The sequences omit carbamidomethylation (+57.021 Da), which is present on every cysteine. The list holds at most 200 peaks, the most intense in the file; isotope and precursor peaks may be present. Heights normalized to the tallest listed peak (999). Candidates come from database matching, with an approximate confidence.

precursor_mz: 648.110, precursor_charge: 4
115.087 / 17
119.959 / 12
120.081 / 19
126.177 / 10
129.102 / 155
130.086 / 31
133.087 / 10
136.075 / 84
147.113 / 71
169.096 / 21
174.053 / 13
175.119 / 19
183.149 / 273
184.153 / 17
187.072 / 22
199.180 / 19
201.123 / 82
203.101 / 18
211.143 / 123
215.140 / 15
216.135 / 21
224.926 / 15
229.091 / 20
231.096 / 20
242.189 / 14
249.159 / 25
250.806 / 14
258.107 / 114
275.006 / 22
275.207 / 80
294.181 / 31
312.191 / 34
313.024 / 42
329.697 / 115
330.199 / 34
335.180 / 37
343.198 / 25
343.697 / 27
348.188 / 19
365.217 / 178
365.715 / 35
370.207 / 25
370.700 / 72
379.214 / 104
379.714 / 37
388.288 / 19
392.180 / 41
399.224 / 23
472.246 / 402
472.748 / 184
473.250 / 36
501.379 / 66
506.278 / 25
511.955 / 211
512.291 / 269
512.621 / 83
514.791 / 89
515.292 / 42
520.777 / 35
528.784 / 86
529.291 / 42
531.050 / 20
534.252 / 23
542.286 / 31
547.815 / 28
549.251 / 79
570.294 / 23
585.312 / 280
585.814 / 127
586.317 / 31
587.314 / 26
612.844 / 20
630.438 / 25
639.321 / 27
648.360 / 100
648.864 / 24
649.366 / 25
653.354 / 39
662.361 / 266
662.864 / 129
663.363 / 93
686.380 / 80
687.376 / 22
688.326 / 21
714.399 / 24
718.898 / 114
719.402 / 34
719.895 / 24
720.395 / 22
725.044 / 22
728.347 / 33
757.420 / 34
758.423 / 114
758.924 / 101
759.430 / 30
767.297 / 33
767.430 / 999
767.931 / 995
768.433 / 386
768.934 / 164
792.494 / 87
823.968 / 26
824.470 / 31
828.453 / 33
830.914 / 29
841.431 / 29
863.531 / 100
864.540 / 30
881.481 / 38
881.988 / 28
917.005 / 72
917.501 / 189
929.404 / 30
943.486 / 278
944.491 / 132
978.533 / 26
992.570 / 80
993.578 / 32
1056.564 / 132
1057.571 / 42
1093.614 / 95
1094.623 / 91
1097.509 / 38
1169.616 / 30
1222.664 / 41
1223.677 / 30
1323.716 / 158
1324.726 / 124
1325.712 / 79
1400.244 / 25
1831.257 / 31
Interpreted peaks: y13^2 (767.430), y13^2 iso1 (767.931), b9^2 (472.246), y13^2 iso2 (768.433), b9 (943.486), internal IP-28 (183.149), y13^3 iso1 (512.291), y11^2 (662.361), y13^3 (511.955), b9^2 iso1 (472.748), y9^3 (365.217), y13^2 iso3 (768.934), y11 (1323.716), y1-18 (129.102), b9 iso1 (944.491), b10 (1056.564), y11^2 iso1 (662.864), y11 iso1 (1324.726), internal IP (211.143), y13-18^2 (758.423), internal AAD (258.107), y12^2 (718.898), b7^2 (379.214), y13-18^2 iso1 (758.924), y7 (863.531), y9 (1093.614), y11^2 iso2 (663.363), y9 iso1 (1094.623), y6 (792.494), b10^2 (528.784), immonium Y (136.075), y13^3 iso2 (512.621), b6 (686.380), y8 (992.570), y2 (275.207), b7-17^2 (370.700), y16^2 (917.005), y1 (147.113), y4 (501.379), b10^2 iso1 (529.291), b10 iso1 (1057.571), y10 (1222.664), y11-18^2 (653.354), y15^2 (881.481), b7^2 iso1 (379.714), b6-17^2 (335.180), b9^2 iso2 (473.250), internal PIT (312.191), y12^2 iso1 (719.402), b7 (757.420), b8 (828.453), y8 iso1 (993.578), y1-17 (130.086), y14^2 iso1 (824.470), internal PIT-18 (294.181), y13-18^2 iso2 (759.430), y7 iso1 (864.540), y10 iso1 (1223.677), y15^2 iso1 (881.988), b6^2 (343.697), y14^2 (823.968), b7-18^2 (370.207), b5-17 (570.294), internal AD (187.072), b2 (216.135), internal TE (231.096), y3 (388.288), internal TE-28 (203.101), internal IP-28 iso1 (184.153), internal IT (215.140)
Ranked matches:
1. SKKENVAADIPITETEAYQLLKK: high
Modifications: none | Organism: Homo sapiens | Precursor neutral mass: 2588.411 Da

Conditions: Sample from Homo sapiens. Enzymatic digestion was performed using trypsin. Tandem mass spectra were obtained by HCD.